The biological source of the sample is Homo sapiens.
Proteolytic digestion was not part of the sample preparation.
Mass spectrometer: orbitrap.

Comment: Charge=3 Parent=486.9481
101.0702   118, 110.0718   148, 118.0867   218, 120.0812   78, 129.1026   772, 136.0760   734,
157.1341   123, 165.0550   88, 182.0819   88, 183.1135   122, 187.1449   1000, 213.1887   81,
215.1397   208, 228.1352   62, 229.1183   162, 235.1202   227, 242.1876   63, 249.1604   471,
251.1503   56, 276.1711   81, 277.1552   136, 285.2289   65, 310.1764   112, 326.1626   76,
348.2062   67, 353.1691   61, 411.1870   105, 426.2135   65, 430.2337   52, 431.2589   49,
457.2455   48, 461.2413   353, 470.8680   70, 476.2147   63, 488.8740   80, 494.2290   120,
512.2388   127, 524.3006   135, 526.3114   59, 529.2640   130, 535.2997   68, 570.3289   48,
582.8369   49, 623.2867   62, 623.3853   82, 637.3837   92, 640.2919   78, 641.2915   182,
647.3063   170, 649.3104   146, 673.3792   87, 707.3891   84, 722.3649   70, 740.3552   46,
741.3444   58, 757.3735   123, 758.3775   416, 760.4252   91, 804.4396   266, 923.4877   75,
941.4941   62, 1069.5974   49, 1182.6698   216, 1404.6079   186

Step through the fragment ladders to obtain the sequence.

The neutral mass calculated from the precursor m/z 486.9481 and charge 3+ is 1457.822 Da.

y series, read from the C-terminus, starting from water plus a proton (19.018):
y1 182.0819: +163.0641 = Y
y2 310.1764: +128.0945 = K
y3 457.2455: +147.0691 = F
y4 570.3289: +113.0834 = L/I
y5 707.3891: +137.0602 = H
y6 804.4396: +97.0505 = P
y7 941.4941: +137.0545 = H
y8 1069.5974: +128.1033 = K
y9 1182.6698: +113.0724 = L/I
Delta (MH+ - last y): 276.16 = a mass that would fit L/I + Y

Result: (276.16 Da)LKHPHLFKY, incomplete where a mass is shown. Any L could be I.

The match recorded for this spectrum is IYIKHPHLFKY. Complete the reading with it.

- IY: calculated 276.147, observed 276.16
Total: 1457.818 Da calculated, 1457.822 Da from the precursor.

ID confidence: very strong, 99%
Peaks accounted for: 110.0718 [imm. H]; 120.0812 [imm. F]; 136.0760 [imm. Y]; 182.0819 [y1+]; 249.1604 [a2+]; 277.1552 [b2+]; 310.1764 [y2+]; 348.2062 [internal PHL]; 457.2455 [y3+]; 526.3114 [internal HLFK]; 535.2997 [y8++]; 570.3289 [y4+]; 637.3837 [b5-H2O+]; 673.3792 [y10++]; 707.3891 [y5+]; 804.4396 [y6+]; 941.4941 [y7+]; 1069.5974 [y8+]; 1182.6698 [y9+]